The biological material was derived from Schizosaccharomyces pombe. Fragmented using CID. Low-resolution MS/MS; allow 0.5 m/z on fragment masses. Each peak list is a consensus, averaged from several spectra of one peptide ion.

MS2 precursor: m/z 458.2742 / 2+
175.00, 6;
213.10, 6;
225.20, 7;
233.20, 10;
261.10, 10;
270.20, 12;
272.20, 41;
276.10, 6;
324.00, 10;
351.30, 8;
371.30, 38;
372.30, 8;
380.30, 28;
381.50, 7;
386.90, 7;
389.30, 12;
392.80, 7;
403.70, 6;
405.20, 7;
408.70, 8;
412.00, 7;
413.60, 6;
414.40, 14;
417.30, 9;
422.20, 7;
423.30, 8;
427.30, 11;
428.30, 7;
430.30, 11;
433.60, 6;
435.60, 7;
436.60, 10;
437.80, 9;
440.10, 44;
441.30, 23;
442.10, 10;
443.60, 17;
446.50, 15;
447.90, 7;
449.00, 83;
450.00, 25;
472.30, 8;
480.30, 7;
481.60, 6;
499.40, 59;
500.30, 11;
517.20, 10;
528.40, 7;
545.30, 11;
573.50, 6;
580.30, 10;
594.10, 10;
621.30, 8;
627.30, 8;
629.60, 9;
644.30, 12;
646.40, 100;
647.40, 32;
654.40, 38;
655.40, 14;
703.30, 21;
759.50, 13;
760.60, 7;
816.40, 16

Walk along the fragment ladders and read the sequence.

The precursor's neutral mass is 914.534 Da, given m/z 458.2742 and charge 2+.

The y series is read from the C-terminus and starts from water plus a proton (19.018):
y1 175.00: +155.98 = R
y2 272.20: +97.20 = P
y3 371.30: +99.10 = V
y4 499.40: +128.10 = K/Q
y5 646.40: +147.00 = F
y6 759.50: +113.10 = L/I
y7 816.40: +56.90 = G
Mass difference, last y ion to MH+: 99.14 = V

b ions: N-terminus first, starting mass one proton (1.007):
b? 270.20: +269.19 = a mass that would fit L/I + R
b? 417.30: +147.10 = F
b? 545.30: +128.00 = K/Q
b? 644.30: +99.00 = V
Final b -> MH+ less water: 253.23 = a mass that would fit P + R

Match: VGIFQVPR, calculated mass 914.534 Da. The masses do not tell L from I or K from Q, so that choice is not read from the ladders.

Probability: 99%
Ion assignments: 175.00 (y1), 272.20 (y2), 371.30 (y3), 499.40 (y4), 646.40 (y5), 324.00 (y5++), 759.50 (y6), 380.30 (y6++), 816.40 (y7), 270.20 (b3), 417.30 (b4), 545.30 (b5), 644.30 (b6), 528.40 (b5-NH3), 627.30 (b6-NH3), 389.30 (a4), 449.00 (prec-H2O++), 372.30 (y3 iso1), 500.30 (y4 iso1), 647.40 (y5 iso1), 760.60 (y6 iso1)